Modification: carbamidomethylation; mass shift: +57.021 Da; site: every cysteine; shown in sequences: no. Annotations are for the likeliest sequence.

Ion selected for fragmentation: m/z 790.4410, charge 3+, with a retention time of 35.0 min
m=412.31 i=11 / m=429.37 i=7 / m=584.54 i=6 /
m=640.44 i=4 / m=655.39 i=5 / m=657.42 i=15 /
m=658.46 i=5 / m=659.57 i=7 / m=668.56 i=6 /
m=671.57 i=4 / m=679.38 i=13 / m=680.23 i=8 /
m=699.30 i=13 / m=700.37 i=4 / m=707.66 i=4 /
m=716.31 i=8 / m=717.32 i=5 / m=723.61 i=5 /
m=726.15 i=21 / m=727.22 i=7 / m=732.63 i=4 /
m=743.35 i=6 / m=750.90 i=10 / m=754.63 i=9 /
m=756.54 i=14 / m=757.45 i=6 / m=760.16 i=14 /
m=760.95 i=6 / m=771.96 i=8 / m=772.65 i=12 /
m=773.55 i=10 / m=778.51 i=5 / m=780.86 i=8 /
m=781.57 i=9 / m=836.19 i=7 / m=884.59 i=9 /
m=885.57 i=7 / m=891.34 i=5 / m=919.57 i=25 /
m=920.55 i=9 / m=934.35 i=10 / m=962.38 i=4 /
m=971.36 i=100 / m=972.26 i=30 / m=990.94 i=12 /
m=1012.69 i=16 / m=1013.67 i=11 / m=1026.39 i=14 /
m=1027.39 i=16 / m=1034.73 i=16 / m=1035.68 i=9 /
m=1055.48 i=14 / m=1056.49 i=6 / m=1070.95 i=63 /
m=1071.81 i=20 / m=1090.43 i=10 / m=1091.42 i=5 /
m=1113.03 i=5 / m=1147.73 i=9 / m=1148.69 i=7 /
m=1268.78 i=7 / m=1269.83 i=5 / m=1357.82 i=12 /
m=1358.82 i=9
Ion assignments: 756.54 -> y7, 919.57 -> y8 +Y, 1034.73 -> y9 +D, 1147.73 -> y10 +L, 1357.82 -> y12 +PI, 679.38 -> y12 2+, 971.36 -> y18 2+, 1070.95 -> y20 2+ +AQ, 429.37 -> b4, 1012.69 -> b10, 668.56 -> b13 2+ +PIL, 726.15 -> b14 2+ +D, 836.19 -> b16 2+ +YG, 934.35 -> b18 2+ +PV, 990.94 -> b19 2+ +I, 1055.48 -> b20 2+ +E, 1026.39 -> y19-H2O 2+, 412.31 -> b4-NH3, 659.57 -> b13-H2O 2+, 884.59 -> b9 or b17 2+, 757.45 -> y7 iso1, 920.55 -> y8 iso1, 1013.67 -> b10 iso1, 1035.68 -> y9 iso1, 1148.69 -> y10 iso1, 1358.82 -> y12 iso1
Match: TKAQPGSTIKPILDYGPVIENK (near certain)
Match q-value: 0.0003
Protein match: Penicillin-binding protein 1A/1B (ponA, P39793)
Protein positions: 384-405
Measured neutral mass: 2368.301 Da
Specificity: one end was not made by the enzyme
Order not shown by the fragments: T1-K2, A3-Q4, P5-K10, P11-I12, P17-V18, N21-K22

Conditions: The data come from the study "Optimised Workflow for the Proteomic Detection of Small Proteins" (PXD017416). Biological source: Bacillus subtilis subsp. subtilis str. 168. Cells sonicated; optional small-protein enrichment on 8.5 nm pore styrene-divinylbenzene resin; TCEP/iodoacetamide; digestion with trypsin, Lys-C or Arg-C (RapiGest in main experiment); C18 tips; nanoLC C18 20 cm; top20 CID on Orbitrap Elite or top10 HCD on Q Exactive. Conditions of this sample: strain: 168 trp+; material: cells (intracellular proteins); extract: Arg-C digest; method: LTQ Orbitrap Elite, CID. The digest was prepared with trypsin. Fragmented by CID. Fragment tolerance: 0.5 m/z.